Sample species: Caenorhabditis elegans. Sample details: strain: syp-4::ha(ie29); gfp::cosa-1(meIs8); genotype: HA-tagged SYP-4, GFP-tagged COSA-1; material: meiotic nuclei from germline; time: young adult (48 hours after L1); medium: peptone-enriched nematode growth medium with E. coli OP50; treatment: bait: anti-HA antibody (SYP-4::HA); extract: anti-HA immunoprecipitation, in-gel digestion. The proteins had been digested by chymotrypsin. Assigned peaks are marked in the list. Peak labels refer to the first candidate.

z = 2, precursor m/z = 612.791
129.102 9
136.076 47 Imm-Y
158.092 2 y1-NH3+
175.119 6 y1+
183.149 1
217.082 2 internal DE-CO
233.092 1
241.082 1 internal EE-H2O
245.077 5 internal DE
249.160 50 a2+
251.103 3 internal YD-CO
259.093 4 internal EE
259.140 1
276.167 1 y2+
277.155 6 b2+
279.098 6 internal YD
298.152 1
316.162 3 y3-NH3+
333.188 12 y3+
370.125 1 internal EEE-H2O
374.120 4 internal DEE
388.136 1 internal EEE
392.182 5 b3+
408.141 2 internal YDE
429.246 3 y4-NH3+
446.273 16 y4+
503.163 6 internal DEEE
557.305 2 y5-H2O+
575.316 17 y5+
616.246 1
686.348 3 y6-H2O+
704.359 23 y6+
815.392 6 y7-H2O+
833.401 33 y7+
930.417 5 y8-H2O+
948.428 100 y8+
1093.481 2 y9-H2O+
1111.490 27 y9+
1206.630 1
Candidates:
* LYDEEEIGTR [very high, 99%]
Share of listed intensity explained: 96% | Bond coverage: 9 of 9 | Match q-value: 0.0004 | Species: Caenorhabditis elegans | Neutral mass: 1223.567 Da | Termini: one end was not made by the enzyme | Order not fixed by the main ion series: none